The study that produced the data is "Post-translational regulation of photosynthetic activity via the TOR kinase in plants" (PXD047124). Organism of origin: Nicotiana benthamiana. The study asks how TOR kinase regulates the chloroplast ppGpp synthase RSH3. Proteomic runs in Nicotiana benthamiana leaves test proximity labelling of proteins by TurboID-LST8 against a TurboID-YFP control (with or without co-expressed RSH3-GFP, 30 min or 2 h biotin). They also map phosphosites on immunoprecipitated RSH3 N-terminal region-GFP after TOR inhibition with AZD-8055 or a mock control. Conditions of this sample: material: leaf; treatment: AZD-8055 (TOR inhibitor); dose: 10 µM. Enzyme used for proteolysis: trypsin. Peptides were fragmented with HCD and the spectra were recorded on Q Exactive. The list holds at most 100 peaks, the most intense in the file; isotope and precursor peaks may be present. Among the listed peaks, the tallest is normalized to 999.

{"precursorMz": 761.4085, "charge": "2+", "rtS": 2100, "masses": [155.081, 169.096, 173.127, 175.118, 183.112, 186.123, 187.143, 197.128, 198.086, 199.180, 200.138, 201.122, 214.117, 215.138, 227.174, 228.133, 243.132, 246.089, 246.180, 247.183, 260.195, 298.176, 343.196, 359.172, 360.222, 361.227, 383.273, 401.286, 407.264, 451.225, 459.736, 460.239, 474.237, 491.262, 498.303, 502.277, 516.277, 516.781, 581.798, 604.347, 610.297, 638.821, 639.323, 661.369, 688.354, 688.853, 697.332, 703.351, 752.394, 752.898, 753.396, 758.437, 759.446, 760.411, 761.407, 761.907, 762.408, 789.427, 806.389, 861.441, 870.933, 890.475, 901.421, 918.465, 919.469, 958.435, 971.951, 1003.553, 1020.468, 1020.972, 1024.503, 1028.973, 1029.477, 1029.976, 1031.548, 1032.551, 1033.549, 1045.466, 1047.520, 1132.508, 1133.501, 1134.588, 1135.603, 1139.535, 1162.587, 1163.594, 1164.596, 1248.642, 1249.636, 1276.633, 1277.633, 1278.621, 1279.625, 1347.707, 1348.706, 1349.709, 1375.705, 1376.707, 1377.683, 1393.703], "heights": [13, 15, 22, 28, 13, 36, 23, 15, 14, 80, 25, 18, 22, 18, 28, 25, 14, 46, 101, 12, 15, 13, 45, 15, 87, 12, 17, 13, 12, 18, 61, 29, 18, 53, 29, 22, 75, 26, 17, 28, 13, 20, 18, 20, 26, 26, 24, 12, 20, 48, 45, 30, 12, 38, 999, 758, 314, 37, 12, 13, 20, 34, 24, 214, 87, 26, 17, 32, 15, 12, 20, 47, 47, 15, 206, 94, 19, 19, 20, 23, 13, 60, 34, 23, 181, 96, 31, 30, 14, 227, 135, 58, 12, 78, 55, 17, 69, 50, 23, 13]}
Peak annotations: y(2) (246.180); y(3) (360.222); y(4) (491.262); y(5) (604.347); y(7) (861.441); y(8) (1024.503); y(9) (1139.535); b(2) (227.174); b(3) (383.273); b(4) (498.303); b(5) (661.369); b(6) (789.427); b(7) (918.465); b(7)++ (459.736); b(8) (1031.548); b(8)++ (516.277); b(9) (1162.587); b(9)++ (581.798); b(10) (1276.633); b(10)++ (638.821); b(11) (1375.705); b(11)++ (688.354); y(3)-NH3 (343.196); y(4)-NH3 (474.237); y(10)-NH3 (1278.621); b(7)-NH3++ (451.225); a(2) (199.180); a(7) (890.475); a(8) (1003.553); a(9) (1134.588); a(10) (1248.642); a(11) (1347.707); parent-H2O++ (752.394); parent-NH3++ (752.898); parent++ (761.407); int(NV-CO) (186.123); int(NV) (214.117); int(EL-CO) (215.138); int(EL) (243.132); int(MN) (246.089); int(LMN) (359.172); y(2) M+1 (247.183); y(3) M+1 (361.227); b(7)++ M+1 (460.239); b(8)++ M+1 (516.781); b(10)++ M+1 (639.323); b(11)++ M+1 (688.853); parent-NH3++ M+1 (753.396); parent++ M+1 (761.907); parent++ M+2 (762.408); b(7) M+1 (919.469); b(8) M+1 (1032.551); b(8) M+2 (1033.549); b(9) M+1 (1163.594); b(9) M+2 (1164.596); a(10) M+1 (1249.636); b(10) M+1 (1277.633); y(10)-NH3 M+1 (1279.625); a(11) M+1 (1348.706); a(11) M+2 (1349.709); b(11) M+1 (1376.707)
First choice: LLRDYQELMNVK (99%)
Mods: none | Precursor mass error: +0.2 ppm | Explained intensity: 86% | Protein match: Keratin, type II cytoskeletal 2 epidermal (KRT2, P35908) | Measured neutral mass: 1520.802 Da | Order taken from the database: none